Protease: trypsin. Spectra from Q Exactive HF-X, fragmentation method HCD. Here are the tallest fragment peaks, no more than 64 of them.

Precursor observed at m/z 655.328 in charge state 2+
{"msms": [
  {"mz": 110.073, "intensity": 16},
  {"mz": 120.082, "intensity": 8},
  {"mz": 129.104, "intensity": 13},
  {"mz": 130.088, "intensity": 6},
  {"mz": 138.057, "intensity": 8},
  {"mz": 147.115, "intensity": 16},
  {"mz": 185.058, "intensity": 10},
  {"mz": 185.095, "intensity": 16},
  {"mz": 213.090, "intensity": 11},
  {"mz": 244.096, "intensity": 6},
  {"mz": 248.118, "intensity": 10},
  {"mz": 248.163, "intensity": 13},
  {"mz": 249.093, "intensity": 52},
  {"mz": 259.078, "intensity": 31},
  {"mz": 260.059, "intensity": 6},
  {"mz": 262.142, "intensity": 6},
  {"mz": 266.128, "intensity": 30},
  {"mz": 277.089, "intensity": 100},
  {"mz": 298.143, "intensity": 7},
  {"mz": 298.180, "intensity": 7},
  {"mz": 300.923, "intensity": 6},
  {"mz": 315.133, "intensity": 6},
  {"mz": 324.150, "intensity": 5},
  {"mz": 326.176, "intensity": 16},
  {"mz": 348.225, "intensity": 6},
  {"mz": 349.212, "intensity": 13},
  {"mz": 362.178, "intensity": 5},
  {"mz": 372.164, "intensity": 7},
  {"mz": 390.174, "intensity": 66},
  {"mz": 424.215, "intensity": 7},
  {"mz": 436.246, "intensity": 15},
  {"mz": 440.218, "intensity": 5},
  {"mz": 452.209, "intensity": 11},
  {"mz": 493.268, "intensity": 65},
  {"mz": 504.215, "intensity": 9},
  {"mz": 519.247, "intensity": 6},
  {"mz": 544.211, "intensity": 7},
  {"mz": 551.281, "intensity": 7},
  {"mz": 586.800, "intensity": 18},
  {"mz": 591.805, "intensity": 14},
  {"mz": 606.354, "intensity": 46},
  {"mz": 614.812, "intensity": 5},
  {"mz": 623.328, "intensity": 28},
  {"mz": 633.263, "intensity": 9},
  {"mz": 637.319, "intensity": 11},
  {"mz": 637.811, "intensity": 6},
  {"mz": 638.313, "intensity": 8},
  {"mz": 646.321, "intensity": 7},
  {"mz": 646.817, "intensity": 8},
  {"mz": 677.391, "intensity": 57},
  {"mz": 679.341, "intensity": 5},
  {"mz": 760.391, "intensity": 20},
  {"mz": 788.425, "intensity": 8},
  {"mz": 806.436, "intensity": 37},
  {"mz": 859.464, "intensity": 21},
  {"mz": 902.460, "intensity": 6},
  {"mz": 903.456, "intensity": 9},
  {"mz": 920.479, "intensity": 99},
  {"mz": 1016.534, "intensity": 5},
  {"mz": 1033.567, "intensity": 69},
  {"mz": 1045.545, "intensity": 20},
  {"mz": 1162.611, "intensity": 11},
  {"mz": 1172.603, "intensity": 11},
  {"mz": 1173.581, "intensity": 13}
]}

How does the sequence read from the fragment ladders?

From precursor m/z 655.328 and charge 2+, the neutral mass comes to 1308.641 Da.

y ladder as read from the C-terminus, with water plus a proton (19.018) as the base:
y1 147.115: +128.097 = K
y2 248.163: +101.048 = T
y3 349.212: +101.049 = T
y4 436.246: +87.034 = S
y5 493.268: +57.022 = G
y6 606.354: +113.086 = L/I
y7 677.391: +71.037 = A
y8 806.436: +129.045 = E
y9 920.479: +114.043 = N
y10 1033.567: +113.088 = L/I
y11 1162.611: +129.044 = E
Last y ion to whole peptide (MH+): 147.04 = M(+15.99)

With a proton (1.007) as the starting point, the b ladder from the N-terminus reads:
b2 277.089: +276.082 = a gap, perhaps E + M(+15.99)
b3 390.174: +113.085 = L/I
b4 504.215: +114.041 = N
b5 633.263: +129.048 = E

The spectrum is assigned to M(ox)ELNEALGSTTK, calculated mass 1308.623 Da. The mass differences alone cannot distinguish L from I.

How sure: near certain, 99%
Peaks accounted for:
147.115,y1
248.163,y2
349.212,y3
436.246,y4
493.268,y5
606.354,y6
677.391,y7
806.436,y8
920.479,y9
1033.567,y10
1162.611,y11
277.089,b2
390.174,b3
504.215,b4
633.263,b5
129.104,y1-H2O
130.088,y1-NH3
788.425,y8-H2O
903.456,y9-NH3
1016.534,y10-NH3
213.090,b2-CH4SO
259.078,b2-H2O
326.176,b3-CH4SO
372.164,b3-H2O
440.218,b4-CH4SO
249.093,a2
362.178,a3
623.328,p-CH4SO++
646.321,p-H2O++
646.817,p-NH3++
244.096,int NE
315.133,int NEA
Another precursor seems to contribute: GAHWVGAIQEDK/2 at m/z 655.84, with y2 262.142, b3 266.128, b4 452.209, y4 519.247, b5 551.281, b7 679.341, y7 760.391, y8 859.464, y9 1045.545